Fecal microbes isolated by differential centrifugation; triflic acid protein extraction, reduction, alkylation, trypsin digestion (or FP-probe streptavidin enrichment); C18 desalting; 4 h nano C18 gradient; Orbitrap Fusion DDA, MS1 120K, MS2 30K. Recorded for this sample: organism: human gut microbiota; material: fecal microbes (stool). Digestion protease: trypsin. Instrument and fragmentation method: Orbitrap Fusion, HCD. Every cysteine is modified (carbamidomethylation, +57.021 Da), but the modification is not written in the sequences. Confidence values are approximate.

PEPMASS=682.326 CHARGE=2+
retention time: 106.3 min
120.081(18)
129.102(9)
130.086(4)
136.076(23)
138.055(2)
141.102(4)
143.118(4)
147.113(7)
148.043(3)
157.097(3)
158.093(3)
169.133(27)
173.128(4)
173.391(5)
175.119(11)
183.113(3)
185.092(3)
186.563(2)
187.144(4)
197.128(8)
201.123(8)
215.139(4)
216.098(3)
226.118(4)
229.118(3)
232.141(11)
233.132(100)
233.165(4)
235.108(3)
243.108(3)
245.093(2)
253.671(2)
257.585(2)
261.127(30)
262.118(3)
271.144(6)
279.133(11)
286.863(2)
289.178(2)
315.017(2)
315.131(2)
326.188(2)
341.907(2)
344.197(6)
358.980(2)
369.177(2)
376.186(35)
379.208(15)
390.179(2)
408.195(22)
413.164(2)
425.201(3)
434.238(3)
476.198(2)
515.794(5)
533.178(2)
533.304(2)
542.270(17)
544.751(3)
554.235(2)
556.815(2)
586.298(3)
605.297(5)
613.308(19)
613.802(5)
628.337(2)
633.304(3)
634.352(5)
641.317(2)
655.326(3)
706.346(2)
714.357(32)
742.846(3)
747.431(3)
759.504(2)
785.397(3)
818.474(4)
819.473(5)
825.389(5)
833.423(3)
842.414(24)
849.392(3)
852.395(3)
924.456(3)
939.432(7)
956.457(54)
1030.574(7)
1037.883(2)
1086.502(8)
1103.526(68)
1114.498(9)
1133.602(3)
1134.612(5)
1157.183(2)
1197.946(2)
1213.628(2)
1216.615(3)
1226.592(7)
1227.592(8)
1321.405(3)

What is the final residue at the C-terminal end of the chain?
R (arginine).

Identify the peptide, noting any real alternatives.
M(ox)IFNQTAYFGR (very high)

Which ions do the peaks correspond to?
120.081 immonium F, 136.076 immonium Y, 158.093 y1-NH3, 175.119 y1, 197.128 b2-CH4SO, 232.141 y2, 233.132 a2, 235.108 int(AY), 243.108 int(NQ), 261.127 b2, 262.118 int(FN), 344.197 b3-CH4SO, 379.208 y3, 390.179 int(FNQ), 408.195 b3, 542.270 y4, 586.298 b5-CH4SO, 613.308 y5, 714.357 y6, 825.389 y7-NH3, 842.414 y7, 939.432 y8-NH3, 956.457 y8, 1086.502 y9-NH3, 1103.526 y9, 1114.498 b9-H2O, 1216.615 y10

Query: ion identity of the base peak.
The identity of the m/z 233.132 peak is a2: the first 2 residues (MI), charge 1+, minus CO.